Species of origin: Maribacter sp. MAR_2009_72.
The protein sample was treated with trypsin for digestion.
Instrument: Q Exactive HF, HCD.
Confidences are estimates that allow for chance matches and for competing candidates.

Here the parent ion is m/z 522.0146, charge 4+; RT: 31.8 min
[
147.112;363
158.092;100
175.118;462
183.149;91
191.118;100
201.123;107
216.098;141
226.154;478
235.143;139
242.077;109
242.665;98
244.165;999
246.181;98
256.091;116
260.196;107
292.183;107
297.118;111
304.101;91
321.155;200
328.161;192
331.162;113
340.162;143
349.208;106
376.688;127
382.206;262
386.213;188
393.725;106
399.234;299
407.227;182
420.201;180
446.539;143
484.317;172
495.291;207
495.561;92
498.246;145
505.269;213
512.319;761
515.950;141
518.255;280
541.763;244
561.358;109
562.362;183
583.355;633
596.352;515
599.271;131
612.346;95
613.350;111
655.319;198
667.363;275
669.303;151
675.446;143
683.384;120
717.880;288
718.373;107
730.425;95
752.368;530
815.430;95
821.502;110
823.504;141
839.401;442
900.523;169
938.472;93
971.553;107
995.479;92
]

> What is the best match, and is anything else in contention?
* KGVNIAFGTDSGVSPHGENAK	confident, 99%

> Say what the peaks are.
y1+ = 147.112 | y5+ = 518.255 | y6+ = 655.319 | y6++ = 328.161 | y7+ = 752.368 | y7++ = 376.688 | y8+ = 839.401 | y8++ = 420.201 | y9+ = 938.472 | y10+ = 995.479 | y10++ = 498.246 | y11++ = 541.763 | y12++ = 599.271 | b4+ = 399.234 | b5+ = 512.319 | b6+ = 583.355 | b6++ = 292.183 | b7+ = 730.425 | y2-NH3+ = 201.123 | y14-H2O++ = 669.303 | b4-NH3+ = 382.206 | b4-H2O++ = 191.118 | b5-NH3+ = 495.291 | int(SGVS) = 331.162

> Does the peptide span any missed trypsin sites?
Yes, 1: after K1.

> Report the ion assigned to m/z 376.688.
The annotation at m/z 376.688 is y7++, which stands for the last 7 residues (PHGENAK), charge 2+.

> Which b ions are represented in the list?
b4, b5, b6 and b7.